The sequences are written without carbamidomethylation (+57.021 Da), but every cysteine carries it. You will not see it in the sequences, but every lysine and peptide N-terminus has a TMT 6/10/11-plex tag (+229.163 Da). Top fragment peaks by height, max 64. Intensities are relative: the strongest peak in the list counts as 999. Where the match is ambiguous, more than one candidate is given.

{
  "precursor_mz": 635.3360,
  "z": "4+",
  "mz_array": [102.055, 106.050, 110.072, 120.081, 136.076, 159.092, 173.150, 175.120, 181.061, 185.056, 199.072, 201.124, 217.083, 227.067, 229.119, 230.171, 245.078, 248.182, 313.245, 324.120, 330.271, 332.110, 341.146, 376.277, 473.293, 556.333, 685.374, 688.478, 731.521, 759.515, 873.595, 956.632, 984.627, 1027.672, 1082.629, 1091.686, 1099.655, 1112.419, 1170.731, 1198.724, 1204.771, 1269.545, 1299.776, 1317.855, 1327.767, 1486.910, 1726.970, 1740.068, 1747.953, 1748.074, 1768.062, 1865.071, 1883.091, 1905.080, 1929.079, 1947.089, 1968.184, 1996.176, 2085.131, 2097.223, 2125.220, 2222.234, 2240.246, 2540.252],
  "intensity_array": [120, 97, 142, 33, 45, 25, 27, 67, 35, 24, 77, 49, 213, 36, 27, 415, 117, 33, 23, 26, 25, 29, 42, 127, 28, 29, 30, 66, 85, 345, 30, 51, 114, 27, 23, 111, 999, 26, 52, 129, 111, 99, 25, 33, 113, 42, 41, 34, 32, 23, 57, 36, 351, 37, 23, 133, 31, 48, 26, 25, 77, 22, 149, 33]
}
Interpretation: TKAPQDVEM[+15.9949]KDLEDES (confidence 99%)
Error: +0.4 ppm | Bonds covered: 8 of 15 | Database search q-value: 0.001 | Source protein: Uncharacterized protein C11orf98 (C11orf98, E9PRG8) | Residues: 108-123 | Organism: Homo sapiens | Observed mass: 2537.315 Da | Residues whose order the peaks leave open: T1-K2, P4-Q5, M9-D11, L12-E15
Fragment assignments:
mz,ion
102.055,immonium E
106.050,y1
201.124,int(VE-CO)
217.083,y2-H2O
227.067,int(ED-H2O)
229.119,int(VE)
230.171,cleaved tag
245.078,int(ED)
332.110,y3-H2O
341.146,int(PQD)
473.293,int(KD)
688.478,b2
731.521,a3
759.515,b3
956.632,a5
984.627,b5
1082.629,b6-NH3
1099.655,b6
1170.731,a7
1198.724,b7
1299.776,a8
1327.767,b8
1768.062,b10-CH4SO
1883.091,b11-CH4SO
1929.079,b11-H2O
1947.089,b11
1996.176,b12-CH4SO
2125.220,b13-CH4SO
2240.246,b14-CH4SO

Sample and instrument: Taxon: Homo sapiens. Proteins were digested with trypsin. MS/MS acquired on Q Exactive HF-X. These are deconvoluted peaks, so an ion of higher charge, the precursor included, can appear at its 1+ m/z.